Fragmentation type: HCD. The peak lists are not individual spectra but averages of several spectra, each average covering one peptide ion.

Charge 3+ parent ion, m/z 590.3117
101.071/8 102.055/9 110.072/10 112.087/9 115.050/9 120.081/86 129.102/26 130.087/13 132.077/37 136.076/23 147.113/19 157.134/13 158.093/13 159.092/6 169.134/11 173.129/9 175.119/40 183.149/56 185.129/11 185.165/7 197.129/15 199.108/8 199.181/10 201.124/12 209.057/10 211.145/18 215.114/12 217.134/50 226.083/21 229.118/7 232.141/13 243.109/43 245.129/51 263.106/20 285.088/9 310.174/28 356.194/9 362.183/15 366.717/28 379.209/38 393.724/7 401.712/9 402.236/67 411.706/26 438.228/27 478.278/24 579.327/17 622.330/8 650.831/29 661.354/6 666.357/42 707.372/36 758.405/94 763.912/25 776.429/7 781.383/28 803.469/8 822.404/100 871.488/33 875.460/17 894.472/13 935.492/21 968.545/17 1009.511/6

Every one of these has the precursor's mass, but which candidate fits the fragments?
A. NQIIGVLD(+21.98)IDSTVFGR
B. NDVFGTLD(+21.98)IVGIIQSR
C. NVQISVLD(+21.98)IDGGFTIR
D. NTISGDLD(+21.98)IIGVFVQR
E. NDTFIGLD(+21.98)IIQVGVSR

Option A: NQIIGVLD(+21.98)IDSTVFGR. The b and y ions that match come to 14 for A, 1 for B, 1 for C, 2 for D and 1 for E.

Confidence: firm, 99%
Peaks accounted for: 101.071 (imm(Q)); 112.087 (imm(R-NH3)); 120.081 (imm(F)); 158.093 (y1-NH3); 175.119 (y1); 215.114 (a2); 226.083 (b2-NH3); 232.141 (y2); 243.109 (b2); 356.194 (b3); 362.183 (y3-NH3); 379.209 (y3); 478.278 (y4); 579.327 (y5); 650.831 (y12 2+); 666.357 (y6); 707.372 (y13 2+); 763.912 (y14 2+); 781.383 (y7); 875.460 (b8); 894.472 (y8)